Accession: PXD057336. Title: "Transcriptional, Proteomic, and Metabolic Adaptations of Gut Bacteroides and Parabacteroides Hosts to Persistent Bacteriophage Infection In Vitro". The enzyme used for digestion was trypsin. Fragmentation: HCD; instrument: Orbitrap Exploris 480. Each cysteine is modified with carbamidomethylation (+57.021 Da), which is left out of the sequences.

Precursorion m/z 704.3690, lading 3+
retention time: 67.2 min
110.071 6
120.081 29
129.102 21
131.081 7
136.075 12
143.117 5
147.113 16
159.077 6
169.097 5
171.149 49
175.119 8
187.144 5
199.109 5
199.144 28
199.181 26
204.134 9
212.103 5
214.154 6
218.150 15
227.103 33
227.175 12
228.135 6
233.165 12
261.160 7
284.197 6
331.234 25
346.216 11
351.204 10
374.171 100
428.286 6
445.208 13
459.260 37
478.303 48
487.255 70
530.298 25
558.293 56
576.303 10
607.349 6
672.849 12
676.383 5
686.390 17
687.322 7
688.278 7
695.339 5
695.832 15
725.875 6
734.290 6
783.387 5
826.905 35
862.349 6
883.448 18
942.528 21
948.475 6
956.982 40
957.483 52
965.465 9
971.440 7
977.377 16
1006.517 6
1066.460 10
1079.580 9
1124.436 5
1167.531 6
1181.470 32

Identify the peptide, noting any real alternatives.
VVFLSDYAHHPAEIAQSVK 0.99

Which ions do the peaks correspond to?
m/z 147.113: y1
m/z 942.528: y9
m/z 1079.580: y10
m/z 725.875: y13++
m/z 783.387: y14++
m/z 826.905: y15++
m/z 883.448: y16++
m/z 956.982: y17++
m/z 1006.517: y18++
m/z 199.144: b2
m/z 346.216: b3
m/z 129.102: y1-H2O
m/z 948.475: y17-NH3++
m/z 171.149: a2
m/z 110.071: immonium H
m/z 120.081: immonium F
m/z 136.075: immonium Y
m/z 957.483: y17++ isotope
Likely also present: LLGFDQDEDAER, charge 2, m/z 704.32; its peaks: y1 175.119, b2 227.175, b3 284.197, y6 734.290, y7 862.349, y8 977.377, y10 1181.470